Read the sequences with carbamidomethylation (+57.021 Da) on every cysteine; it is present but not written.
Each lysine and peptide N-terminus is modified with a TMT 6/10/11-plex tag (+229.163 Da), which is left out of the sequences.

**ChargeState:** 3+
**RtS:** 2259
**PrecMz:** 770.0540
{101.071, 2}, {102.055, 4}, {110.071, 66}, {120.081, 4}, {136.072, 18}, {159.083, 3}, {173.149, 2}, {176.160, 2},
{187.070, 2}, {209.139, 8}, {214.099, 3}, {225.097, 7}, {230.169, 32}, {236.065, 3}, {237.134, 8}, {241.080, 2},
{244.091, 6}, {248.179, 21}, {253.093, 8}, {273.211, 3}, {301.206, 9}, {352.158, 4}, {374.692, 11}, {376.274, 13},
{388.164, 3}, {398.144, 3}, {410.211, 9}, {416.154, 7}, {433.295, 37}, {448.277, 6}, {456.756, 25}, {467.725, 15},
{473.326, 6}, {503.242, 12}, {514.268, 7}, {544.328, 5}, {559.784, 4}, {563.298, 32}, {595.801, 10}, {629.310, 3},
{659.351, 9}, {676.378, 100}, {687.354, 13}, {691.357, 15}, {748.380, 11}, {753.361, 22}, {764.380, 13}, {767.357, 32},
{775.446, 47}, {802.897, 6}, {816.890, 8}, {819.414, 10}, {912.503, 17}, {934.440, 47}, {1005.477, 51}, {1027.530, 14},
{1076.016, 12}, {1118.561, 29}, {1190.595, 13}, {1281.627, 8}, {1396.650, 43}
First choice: no peptide assigned

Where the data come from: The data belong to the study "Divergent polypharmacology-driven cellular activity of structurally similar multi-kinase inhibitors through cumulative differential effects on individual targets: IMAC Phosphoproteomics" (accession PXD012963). Sample from Homo sapiens. The sample: strain: NCI-H1155; material: cells; health: lung cancer cell line; dose: 1 µM; time: 3 h; extract: IMAC phosphopeptide enrichment; tmt channels: DMSO vehicle, foretinib, cabozantinib (duplicates each). The proteins had been digested by trypsin. Recorded on Q Exactive.